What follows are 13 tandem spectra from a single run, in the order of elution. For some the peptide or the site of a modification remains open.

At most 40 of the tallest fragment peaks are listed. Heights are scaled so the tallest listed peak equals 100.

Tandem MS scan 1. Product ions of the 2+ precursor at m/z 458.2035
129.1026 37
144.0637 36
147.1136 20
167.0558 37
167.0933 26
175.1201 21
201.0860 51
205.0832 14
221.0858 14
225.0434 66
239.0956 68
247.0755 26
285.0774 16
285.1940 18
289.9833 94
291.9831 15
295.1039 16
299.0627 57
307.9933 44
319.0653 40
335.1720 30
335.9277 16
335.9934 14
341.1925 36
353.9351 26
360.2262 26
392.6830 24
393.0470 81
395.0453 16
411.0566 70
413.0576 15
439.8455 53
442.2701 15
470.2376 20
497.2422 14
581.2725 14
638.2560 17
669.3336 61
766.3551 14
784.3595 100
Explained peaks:
- y1+ +K, 147.1136
- y2+ +H(+57.02), 341.1925
- y3+ +E, 470.2376
- y5+ +AQ, 669.3336
- y5++, 335.1720
- y6+ +D, 784.3595
- y6++, 392.6830
- b2+ +MD, 247.0755
- y1-H2O+, 129.1026
- y4-NH3+, 581.2725
- y6-H2O+, 766.3551
Peptide call: MDAQEH(+57.02)K
Probability correct: 0.75
Precursor neutral mass: 914.392 Da

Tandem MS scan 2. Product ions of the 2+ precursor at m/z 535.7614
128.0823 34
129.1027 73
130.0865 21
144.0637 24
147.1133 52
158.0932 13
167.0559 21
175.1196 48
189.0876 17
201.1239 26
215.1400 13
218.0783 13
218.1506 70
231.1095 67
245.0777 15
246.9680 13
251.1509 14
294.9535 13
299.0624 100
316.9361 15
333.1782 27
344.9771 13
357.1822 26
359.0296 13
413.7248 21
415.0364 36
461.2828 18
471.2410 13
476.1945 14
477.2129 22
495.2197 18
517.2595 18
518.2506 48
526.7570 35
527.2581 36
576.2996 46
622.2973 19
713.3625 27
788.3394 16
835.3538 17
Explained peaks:
- y1+ +K, 147.1133
- y2+ +A, 218.1506
- y3+ +N(+0.98), 333.1782
- y5+ +DK, 576.2996
- y6+ +H, 713.3625
- y6++, 357.1822
- y7++ +I, 413.7248
- y8++ +D, 471.2410
- b2+ +ED, 245.0777
- b4+ +IH, 495.2197
- y1-H2O+, 129.1027
- y1-NH3+, 130.0865
- y2-NH3+, 201.1239
- b4-H2O+, 477.2129
- b7-H2O+, 835.3538
- precursor-H2O++, 526.7570
- precursor-H2O++ iso1, 527.2581
Peptide call: EDIHDKN(+0.98)AK
Probability correct: 0.99
PTMs: deamidation on N7 | Theoretical neutral mass: 1069.5040 Da | Bond coverage: 7 of 8 | Taxon: Homo sapiens | Precursor neutral mass: 1069.508 Da

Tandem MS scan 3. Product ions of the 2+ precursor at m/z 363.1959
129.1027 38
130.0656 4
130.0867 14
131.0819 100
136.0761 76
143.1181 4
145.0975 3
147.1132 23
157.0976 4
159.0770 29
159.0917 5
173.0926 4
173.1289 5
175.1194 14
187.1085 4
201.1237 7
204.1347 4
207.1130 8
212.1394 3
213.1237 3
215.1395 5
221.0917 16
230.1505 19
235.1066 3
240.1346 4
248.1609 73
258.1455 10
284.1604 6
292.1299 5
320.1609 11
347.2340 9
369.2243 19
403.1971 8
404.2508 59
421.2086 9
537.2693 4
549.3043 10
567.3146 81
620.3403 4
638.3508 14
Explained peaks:
- y1+ +K, 147.1132
- y2+ +T, 248.1609
- y4+ +GV, 404.2508
- y5+ +Y, 567.3146
- y5++, 284.1604
- y6+ +A, 638.3508
- b2+ +SA, 159.0770
- y1-H2O+, 129.1027
- y1-NH3+, 130.0867
- y2-H2O+, 230.1505
- y5-H2O+, 549.3043
- y6-H2O+, 620.3403
- a2+, 131.0819
- internal GV, 157.0976
- internal VT-CO, 173.1289
- internal VT, 201.1237
- internal AY-CO, 207.1130
- internal YG, 221.0917
- internal AY, 235.1066
- internal GVT-H2O, 240.1346
- internal GVT, 258.1455
- internal AYG, 292.1299
- internal YGV, 320.1609
- internal YGVT, 421.2086
- imm. Y, 136.0761
Peptide call: SAYGVTK
Probability correct: 0.99
PTMs: none | Theoretical neutral mass: 724.3756 Da | Bond coverage: 5 of 6 | Taxon: Homo sapiens | Precursor neutral mass: 724.377 Da

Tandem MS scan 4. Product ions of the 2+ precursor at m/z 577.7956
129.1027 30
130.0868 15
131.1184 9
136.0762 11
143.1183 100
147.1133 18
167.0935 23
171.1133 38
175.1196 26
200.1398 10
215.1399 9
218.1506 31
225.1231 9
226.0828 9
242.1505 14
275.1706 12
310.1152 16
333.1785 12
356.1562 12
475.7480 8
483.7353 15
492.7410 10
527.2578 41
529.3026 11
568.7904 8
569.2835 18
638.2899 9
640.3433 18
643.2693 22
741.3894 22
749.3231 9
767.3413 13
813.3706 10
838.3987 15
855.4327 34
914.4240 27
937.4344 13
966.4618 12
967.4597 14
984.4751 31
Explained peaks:
- y1+ +K, 147.1133
- y2+ +A, 218.1506
- y3+ +D, 333.1785
- y4+ +H(+57.02), 527.2578
- y5+ +L, 640.3433
- y6+ +T, 741.3894
- y7+ +N, 855.4327
- y8+ +E, 984.4751
- y8++, 492.7410
- b2+ +GL, 171.1133
- b8+, 937.4344
- y1-H2O+, 129.1027
- y1-NH3+, 130.0868
- y2-H2O+, 200.1398
- y7-NH3+, 838.3987
- y8-H2O+, 966.4618
- y8-NH3+, 967.4597
- y8-H2O++, 483.7353
- a2+, 143.1183
- precursor-H2O++, 568.7904
- precursor-NH3++, 569.2835
- internal TL, 215.1399
- internal H(+57.02)D, 310.1152
Peptide call: GLENTLH(+57.02)DAK
Probability correct: 0.75
Precursor neutral mass: 1153.577 Da

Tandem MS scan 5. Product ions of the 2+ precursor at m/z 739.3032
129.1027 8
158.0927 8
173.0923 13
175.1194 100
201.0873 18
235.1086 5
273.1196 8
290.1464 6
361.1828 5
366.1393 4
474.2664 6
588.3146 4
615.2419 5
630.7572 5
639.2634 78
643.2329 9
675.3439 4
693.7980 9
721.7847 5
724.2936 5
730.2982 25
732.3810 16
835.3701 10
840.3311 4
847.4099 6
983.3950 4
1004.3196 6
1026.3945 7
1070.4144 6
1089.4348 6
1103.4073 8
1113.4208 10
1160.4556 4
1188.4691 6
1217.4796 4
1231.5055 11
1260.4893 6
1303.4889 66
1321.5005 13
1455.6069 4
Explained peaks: none
Peptide call: none found
Precursor neutral mass: 1476.592 Da

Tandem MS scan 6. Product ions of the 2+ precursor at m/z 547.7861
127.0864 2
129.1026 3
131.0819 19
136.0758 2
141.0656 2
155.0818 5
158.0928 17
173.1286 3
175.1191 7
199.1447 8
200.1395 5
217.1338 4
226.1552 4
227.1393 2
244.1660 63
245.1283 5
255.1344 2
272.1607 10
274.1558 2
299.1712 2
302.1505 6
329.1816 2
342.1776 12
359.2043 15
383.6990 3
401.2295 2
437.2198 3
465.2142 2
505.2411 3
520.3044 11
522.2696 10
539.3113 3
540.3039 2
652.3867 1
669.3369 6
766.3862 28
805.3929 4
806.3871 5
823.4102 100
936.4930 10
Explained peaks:
- y1+ +R, 175.1191
- y3+ +PS, 359.2043
- y4+ +Y, 522.2696
- y5+ +F, 669.3369
- y6+ +P, 766.3862
- y6++, 383.6990
- y7+ +G, 823.4102
- y8+ +L, 936.4930
- b2+ +(+57.02)-TL, 272.1607
- b3+ +G, 329.1816
- y1-NH3+, 158.0928
- y3-NH3+, 342.1776
- y4-NH3+, 505.2411
- y7-H2O+, 805.3929
- y7-NH3+, 806.3871
- a1+, 131.0819
- a2+, 244.1660
- internal GP-CO, 127.0864
- internal GP, 155.0818
- internal PF-CO, 217.1338
- internal PF, 245.1283
- internal GPF, 302.1505
- internal GPFY, 465.2142
- imm. Y, 136.0758
Peptide call: (+57.02)-TLGPFYPSR
Probability correct: 0.75
Precursor neutral mass: 1093.558 Da

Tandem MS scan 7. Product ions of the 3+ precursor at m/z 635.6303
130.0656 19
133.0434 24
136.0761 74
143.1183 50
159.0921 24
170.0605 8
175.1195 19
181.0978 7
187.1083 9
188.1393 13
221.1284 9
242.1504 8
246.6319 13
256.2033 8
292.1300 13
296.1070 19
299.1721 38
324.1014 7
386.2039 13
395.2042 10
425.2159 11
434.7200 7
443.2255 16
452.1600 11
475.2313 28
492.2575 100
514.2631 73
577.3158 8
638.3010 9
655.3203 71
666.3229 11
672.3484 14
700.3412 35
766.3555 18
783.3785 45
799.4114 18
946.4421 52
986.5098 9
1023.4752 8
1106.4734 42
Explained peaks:
- y1+ +R, 175.1195
- y3+ +GY, 395.2042
- y4+ +P, 492.2575
- y4++, 246.6319
- y5+ +Y, 655.3203
- y6+ +Q, 783.3785
- y7+ +Y, 946.4421
- y8+ +C(+57.02), 1106.4734
- b2+ +(+57.02)-IQ, 299.1721
- b3+ +S, 386.2039
- b4+ +G, 443.2255
- b5+ +A, 514.2631
- b6+ +W, 700.3412
- b7+ +V, 799.4114
- y4-NH3+, 475.2313
- y6-NH3+, 766.3555
- b4-H2O+, 425.2159
- a1+, 143.1183
- a6+, 672.3484
- internal YQ, 292.1300
- internal C(+57.02)Y-CO, 296.1070
- internal C(+57.02)Y, 324.1014
- internal C(+57.02)YQ, 452.1600
- imm. C(cam), 133.0434
- imm. Y, 136.0761
- imm. W, 159.0921
Peptide call: (+57.02)-IQSGAWVC(+57.02)YQYPGYR
Probability correct: 0.75
Precursor neutral mass: 1903.869 Da

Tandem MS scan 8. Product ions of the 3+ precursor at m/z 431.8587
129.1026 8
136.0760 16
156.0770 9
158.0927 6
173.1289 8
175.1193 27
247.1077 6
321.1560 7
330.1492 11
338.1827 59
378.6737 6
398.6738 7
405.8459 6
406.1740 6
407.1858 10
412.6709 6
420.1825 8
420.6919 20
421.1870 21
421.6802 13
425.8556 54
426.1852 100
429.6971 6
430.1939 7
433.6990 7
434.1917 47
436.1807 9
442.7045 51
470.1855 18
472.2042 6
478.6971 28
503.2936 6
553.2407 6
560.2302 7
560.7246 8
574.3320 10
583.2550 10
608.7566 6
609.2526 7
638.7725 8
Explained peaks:
- y1+ +R, 175.1193
- y2+ +Y, 338.1827
- y9++, 583.2550
- y1-NH3+, 158.0927
- y2-NH3+, 321.1560
- y7-H2O++, 436.1807
- precursor-H2O+++, 425.8556
- precursor-NH3+++, 426.1852
- imm. Y, 136.0760
Peptide call: QYLLMPGDYR plus a calcium ion in place of two protons (+37.947 Da), site not determined
Probability correct: 0.30
Precursor neutral mass: 1292.554 Da

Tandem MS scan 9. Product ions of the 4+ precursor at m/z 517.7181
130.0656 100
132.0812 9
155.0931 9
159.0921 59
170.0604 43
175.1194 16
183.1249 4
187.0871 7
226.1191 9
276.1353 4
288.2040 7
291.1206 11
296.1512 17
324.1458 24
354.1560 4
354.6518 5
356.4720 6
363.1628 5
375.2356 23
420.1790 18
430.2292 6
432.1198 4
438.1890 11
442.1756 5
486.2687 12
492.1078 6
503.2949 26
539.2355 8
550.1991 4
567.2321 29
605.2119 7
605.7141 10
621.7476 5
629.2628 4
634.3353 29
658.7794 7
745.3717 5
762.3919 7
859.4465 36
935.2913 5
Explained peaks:
- y1+ +R, 175.1194
- y2+ +L, 288.2040
- y3+ +S, 375.2356
- y4+ +Q, 503.2949
- y5+ +M, 634.3353
- y6+ +Q, 762.3919
- y7+ +P, 859.4465
- y7++, 430.2292
- b2+ +HW, 324.1458
- b3+ +N, 438.1890
- b9++, 605.2119
- y4-NH3+, 486.2687
- y6-NH3+, 745.3717
- b3-H2O+, 420.1790
- a2+, 296.1512
- internal QP, 226.1191
- internal FQ, 276.1353
- imm. W, 159.0921
- b9++ iso1, 605.7141
Peptide call: HWNEWGAFQPQMQSLR with an iron(III) ion in place of three protons (+52.911 Da) (unlocalised)
Probability correct: 0.90
Taxon: Homo sapiens | Precursor neutral mass: 2066.843 Da

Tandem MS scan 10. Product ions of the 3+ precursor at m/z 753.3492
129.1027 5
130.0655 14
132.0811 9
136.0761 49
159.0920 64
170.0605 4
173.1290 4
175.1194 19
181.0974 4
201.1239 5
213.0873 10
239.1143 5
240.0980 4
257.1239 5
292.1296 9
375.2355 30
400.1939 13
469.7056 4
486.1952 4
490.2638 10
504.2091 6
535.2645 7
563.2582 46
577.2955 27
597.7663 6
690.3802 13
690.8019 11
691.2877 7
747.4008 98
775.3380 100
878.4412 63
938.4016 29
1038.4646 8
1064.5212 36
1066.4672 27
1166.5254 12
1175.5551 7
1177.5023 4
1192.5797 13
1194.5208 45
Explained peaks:
- y1+ +R, 175.1194
- y3+ +SI, 375.2355
- y4+ +D, 490.2638
- y5+ +S, 577.2955
- y6+ +L, 690.3802
- y7+ +G, 747.4008
- y8+ +M, 878.4412
- y9+ +W, 1064.5212
- y10+ +Q, 1192.5797
- b3+ +(+57.02)-RGE, 400.1939
- b4+ +Y, 563.2582
- b6+ +PD, 775.3380
- b7+ +Y, 938.4016
- b7++, 469.7056
- b8+ +Q, 1066.4672
- b9+ +Q, 1194.5208
- b9++, 597.7663
- b10++ +W, 690.8019
- y10-NH3+, 1175.5551
- b9-NH3+, 1177.5023
- a4+, 535.2645
- a8+, 1038.4646
- a9+, 1166.5254
- internal LS-CO, 173.1290
- internal LS, 201.1239
- internal PD, 213.0873
- internal QQ, 257.1239
- internal YQ, 292.1296
- internal PDYQ, 504.2091
- imm. Y, 136.0761
- imm. W, 159.0920
Peptide call: (+57.02)-RGEYPDYQQWMGLSDSIR
Probability correct: 0.55
Runners-up: RGE(+57.02)YPDYQQWMGLSDSIR (0.15)
These differ only in where the modification sits.
Precursor neutral mass: 2257.026 Da

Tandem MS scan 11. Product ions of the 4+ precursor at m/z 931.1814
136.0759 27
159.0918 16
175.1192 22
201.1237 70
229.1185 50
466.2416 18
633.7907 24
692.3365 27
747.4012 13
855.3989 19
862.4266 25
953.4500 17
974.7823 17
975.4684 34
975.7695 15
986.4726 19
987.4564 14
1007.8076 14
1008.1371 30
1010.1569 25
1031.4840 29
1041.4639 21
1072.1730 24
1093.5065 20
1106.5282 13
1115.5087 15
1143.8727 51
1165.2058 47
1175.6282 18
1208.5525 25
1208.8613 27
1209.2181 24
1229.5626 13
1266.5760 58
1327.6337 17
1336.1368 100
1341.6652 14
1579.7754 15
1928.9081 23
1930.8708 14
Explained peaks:
- y1+ +R, 175.1192
- y3+ +YQ, 466.2416
- y5+ +PE, 692.3365
- y6+ +Y, 855.3989
- y8+ +GE, 1041.4639
- y10+ +PQ, 1266.5760
- y10++, 633.7907
- y23+++, 974.7823
- y24+++ +V, 1007.8076
- y25+++ +A, 1031.4840
- y26+++ +W, 1093.5065
- y29+++ +GGT, 1165.2058
- b2+ +VE, 229.1185
- a2+, 201.1237
- imm. Y, 136.0759
- imm. W, 159.0918
- y24+++ iso1, 1008.1371
Peptide call: VEGGTWAVYERPNFAGYM(+15.99)YILPQGEYPEYQR + a sodium ion in place of a proton (+21.982 Da) (site open)
Probability correct: 0.30
Runners-up: VEGGTWAVYERP(+15.99)NFAGYMYILPQGEYPEYQR with a sodium ion in place of a proton (+21.982 Da) (unlocalised) (0.05)
These differ only in where the modification sits.
Precursor neutral mass: 3720.696 Da

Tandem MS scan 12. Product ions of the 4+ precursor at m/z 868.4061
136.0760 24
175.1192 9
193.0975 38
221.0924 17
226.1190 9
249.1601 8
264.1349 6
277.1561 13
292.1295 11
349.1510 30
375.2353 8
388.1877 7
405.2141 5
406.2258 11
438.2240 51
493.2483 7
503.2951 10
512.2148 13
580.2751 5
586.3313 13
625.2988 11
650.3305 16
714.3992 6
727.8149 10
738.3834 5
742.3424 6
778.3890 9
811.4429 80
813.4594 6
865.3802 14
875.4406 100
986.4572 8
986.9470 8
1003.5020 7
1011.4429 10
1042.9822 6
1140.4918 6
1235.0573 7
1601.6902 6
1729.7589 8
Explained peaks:
- y1+ +R, 175.1192
- y3+ +SL, 375.2353
- y4+ +Q, 503.2951
- y5+ +M(+15.99), 650.3305
- y6+ +Q, 778.3890
- y7+ +P, 875.4406
- y7++, 438.2240
- y8+ +Q, 1003.5020
- b2+ +GY, 221.0924
- b3+ +Q, 349.1510
- b4+ +Y, 512.2148
- b5+ +L, 625.2988
- b6+ +L, 738.3834
- y5-CH4SO+, 586.3313
- y7-CH4SO+, 811.4429
- y7-CH4SO++, 406.2258
- y8-H2O++, 493.2483
- a2+, 193.0975
- internal QP, 226.1190
- internal YL-CO, 249.1601
- internal YQ-CO, 264.1349
- internal YL, 277.1561
- internal YQ, 292.1295
- internal QYL, 405.2141
- imm. Y, 136.0760
Peptide call: GYQYLLEPGDFRHWN(+0.98)EWGAFQPQM(+15.99)QSLR
Probability correct: 0.60
Runners-up: GYQYLLEPGDFR(+0.98)HWNEWGAFQPQM(+15.99)QSLR (0.15)
These differ only in where the modification sits.
Precursor neutral mass: 3469.595 Da

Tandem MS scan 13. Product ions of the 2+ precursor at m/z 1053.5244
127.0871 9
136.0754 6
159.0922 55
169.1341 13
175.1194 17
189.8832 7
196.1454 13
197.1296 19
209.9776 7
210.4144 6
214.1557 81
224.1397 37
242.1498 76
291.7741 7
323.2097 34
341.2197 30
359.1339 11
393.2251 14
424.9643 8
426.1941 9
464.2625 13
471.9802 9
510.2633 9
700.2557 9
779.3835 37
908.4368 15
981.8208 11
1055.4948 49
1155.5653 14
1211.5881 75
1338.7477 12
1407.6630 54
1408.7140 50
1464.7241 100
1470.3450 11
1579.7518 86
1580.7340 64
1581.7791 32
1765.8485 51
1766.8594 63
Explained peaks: none
Peptide call: unknown
Precursor neutral mass: 2105.034 Da

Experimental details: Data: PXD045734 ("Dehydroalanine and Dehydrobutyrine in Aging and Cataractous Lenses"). Organism: Homo sapiens. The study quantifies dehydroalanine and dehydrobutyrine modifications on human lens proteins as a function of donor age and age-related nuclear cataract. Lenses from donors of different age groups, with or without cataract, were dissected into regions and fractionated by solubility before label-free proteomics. Conditions of this sample: material: lens fiber cells; extract: urea-insoluble fraction. Cleaved with trypsin. Instrument: Q Exactive; fragmentation: HCD.